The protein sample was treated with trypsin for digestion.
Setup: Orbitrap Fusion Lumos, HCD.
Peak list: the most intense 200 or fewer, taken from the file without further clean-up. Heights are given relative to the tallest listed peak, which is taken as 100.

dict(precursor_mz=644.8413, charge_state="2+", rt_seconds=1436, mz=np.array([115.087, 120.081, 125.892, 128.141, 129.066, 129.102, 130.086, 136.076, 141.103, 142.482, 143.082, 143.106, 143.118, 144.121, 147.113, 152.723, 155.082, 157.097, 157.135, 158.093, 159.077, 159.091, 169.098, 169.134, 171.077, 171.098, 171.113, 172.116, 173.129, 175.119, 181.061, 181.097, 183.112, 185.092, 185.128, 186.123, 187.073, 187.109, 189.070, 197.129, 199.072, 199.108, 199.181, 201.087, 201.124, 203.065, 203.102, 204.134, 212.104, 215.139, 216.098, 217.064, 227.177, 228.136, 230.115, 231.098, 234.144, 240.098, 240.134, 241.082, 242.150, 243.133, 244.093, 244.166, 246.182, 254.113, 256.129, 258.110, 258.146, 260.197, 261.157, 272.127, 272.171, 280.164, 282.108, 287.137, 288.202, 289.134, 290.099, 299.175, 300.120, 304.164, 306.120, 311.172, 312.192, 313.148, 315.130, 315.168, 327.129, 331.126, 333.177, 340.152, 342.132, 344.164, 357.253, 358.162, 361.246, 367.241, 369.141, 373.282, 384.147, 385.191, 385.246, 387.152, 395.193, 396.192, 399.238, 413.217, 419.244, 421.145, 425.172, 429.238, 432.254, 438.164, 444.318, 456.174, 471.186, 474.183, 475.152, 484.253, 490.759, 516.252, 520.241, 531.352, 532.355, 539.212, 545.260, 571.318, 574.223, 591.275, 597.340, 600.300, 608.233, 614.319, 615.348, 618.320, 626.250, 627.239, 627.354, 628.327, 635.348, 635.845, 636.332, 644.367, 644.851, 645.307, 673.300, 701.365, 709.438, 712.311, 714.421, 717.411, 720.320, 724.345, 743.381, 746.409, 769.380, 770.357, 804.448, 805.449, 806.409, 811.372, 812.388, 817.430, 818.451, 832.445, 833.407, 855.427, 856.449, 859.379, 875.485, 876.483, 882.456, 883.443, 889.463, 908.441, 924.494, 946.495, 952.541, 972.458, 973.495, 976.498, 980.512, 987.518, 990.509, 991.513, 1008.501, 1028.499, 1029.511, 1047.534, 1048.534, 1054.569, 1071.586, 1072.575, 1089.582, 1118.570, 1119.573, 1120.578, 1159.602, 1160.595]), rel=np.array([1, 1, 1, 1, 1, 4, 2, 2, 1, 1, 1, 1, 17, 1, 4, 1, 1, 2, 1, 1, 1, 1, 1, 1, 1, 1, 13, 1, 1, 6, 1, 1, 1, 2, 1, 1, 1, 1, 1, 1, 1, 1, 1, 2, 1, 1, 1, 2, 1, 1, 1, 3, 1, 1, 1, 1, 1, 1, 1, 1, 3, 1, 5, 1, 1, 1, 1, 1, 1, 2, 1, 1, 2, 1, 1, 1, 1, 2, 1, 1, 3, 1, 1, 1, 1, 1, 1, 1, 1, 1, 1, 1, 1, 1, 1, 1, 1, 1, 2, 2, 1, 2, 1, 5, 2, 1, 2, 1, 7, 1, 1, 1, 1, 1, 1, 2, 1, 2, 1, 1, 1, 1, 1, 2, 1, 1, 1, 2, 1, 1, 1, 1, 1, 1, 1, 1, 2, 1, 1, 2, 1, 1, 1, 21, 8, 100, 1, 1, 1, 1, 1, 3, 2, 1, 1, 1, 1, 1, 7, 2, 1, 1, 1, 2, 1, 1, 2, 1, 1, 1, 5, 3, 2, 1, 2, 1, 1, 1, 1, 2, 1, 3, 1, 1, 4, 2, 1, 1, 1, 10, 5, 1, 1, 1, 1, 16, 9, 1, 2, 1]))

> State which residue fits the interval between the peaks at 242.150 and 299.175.
The residue matching the gap of 57.025 is glycine (G), residue mass 57.021.

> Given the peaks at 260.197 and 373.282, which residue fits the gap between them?
The spacing of 113.085 matches leucine or isoleucine (L/I), whose residue mass is 113.084.

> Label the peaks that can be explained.
147.11: y1 +K, 260.20: y2 +L, 373.28: y3 +L, 444.32: y4 +A, 531.35: y5 +S, 717.41: y6 +E(cam), 804.45: y7 +S, 875.49: y8 +A, 990.51: y9 +D, 1047.53: y10 +G, 1118.57: y11 +A, 171.11: b2 +AV, 242.15: b3 +A, 299.18: b4 +G, 129.10: y1-H2O, 130.09: y1-NH3, 429.24: y8-H2O(2+), 143.12: a2, 636.33: p-NH3(2+), 129.07: internal-AG, 157.14: internal-AL-CO, 159.08: internal-AS, 185.13: internal-AL, 187.07: internal-DA, 199.18: internal-LL-CO, 227.18: internal-LL, 228.14: internal-VAG, 244.09: internal-AGD, 315.13: internal-AGDA, 331.13: internal-GDAS, 385.25: internal-SALL, 144.12: a2 isotope, 172.12: b2 isotope, 532.36: y5 isotope, 805.45: y7 isotope, 876.48: y8 isotope, 991.51: y9 isotope, 1048.53: y10 isotope, 1119.57: y11 isotope, 1120.58: y11 2nd isotope

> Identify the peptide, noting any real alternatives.
AVAGDASE(cam)SALLK (high)